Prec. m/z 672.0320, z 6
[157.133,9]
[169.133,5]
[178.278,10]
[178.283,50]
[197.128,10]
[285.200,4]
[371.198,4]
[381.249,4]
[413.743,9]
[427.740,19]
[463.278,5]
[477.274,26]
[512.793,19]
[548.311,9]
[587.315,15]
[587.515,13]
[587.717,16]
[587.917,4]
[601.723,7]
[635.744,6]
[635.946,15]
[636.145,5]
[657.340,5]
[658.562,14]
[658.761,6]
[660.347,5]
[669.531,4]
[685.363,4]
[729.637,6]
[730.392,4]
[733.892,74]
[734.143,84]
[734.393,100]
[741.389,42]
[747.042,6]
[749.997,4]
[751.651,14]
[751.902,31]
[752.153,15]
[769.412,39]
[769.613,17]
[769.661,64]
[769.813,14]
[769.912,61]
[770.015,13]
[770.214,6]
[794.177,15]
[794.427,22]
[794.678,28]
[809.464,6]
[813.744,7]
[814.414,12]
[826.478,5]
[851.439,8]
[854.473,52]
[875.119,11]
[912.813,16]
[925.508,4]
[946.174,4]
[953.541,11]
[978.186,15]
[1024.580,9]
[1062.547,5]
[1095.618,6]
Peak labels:
| m/z | ion |
|---|---|
| 157.133 | a2 |
| 371.198 | b7²⁺ |
| 381.249 | internal-APVL |
| 427.740 | b8²⁺ |
| 477.274 | b9²⁺ |
| 512.793 | b10²⁺ |
| 548.311 | b11²⁺ |
| 741.389 | b7 |
| 747.042 | y20³⁺ |
| 809.464 | y7 |
| 813.744 | y22³⁺ |
| 826.478 | a8 |
| 851.439 | y23³⁺ |
| 854.473 | b8 |
| 875.119 | y24³⁺ |
| 912.813 | y25³⁺ |
| 953.541 | b9 |
| 978.186 | y27³⁺ |
| 1024.580 | b10 |
| 1095.618 | b11 |
Putative IDs:
* AIVRDGEIVAAPVLALSLSFDHRMIDGATAQNALNHIK (0.90)
Chemical formula: C177H292N52O53S
Theoretical neutral mass: 4026.1473 Da
Explained intensity: 25%
Observed mass: 4026.148 Da

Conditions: Organism: Bacillus subtilis subsp. subtilis str. 168. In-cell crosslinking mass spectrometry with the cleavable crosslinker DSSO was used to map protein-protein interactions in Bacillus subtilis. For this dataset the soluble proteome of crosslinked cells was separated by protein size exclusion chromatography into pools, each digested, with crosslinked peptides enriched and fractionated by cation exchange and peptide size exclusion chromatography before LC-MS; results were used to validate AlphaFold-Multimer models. Sample conditions: strain: 168; material: cells, soluble proteome; treatment: in-cell crosslinking with DSSO; extract: crosslinked peptides enriched by cation exchange and size exclusion chromatography. Digested with trypsin. The instrument was Orbitrap Fusion Lumos.